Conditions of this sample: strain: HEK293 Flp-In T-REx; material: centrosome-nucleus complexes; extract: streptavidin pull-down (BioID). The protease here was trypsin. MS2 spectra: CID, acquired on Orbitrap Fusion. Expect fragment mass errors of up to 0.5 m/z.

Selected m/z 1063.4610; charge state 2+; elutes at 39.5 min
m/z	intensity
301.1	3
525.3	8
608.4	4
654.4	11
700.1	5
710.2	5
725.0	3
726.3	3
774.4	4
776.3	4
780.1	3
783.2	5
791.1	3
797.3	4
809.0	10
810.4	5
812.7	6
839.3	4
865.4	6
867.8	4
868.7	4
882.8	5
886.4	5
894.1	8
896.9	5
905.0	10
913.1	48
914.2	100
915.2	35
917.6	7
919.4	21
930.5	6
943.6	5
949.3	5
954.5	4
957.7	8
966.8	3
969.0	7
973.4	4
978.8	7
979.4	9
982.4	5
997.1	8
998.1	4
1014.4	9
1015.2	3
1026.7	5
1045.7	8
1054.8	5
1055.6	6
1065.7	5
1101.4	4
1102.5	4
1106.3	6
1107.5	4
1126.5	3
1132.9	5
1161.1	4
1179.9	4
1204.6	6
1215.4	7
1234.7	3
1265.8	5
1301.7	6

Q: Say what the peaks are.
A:
710.2 → y7
839.3 → y8
1126.5 → y11
914.2 → y19(2+)
1014.4 → y21(2+)
525.3 → b6
654.4 → b7
1101.4 → b12
905.0 → y19-H2O(2+)
982.4 → b11-H2O

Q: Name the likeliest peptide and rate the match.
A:
  VAEPGAEATSSTGEESGSEHPP, 0.99

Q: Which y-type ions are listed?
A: y7, y8, y11, y19 and y21.

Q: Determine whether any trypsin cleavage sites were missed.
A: Missed cleavages: none.

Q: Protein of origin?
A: Ribosomal RNA processing protein 1 homolog B (RRP1B, Q14684), residues 443 to 464.

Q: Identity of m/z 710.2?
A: Peak m/z 710.2 -> y7: the last 7 residues (SGSEHPP), charge 1+.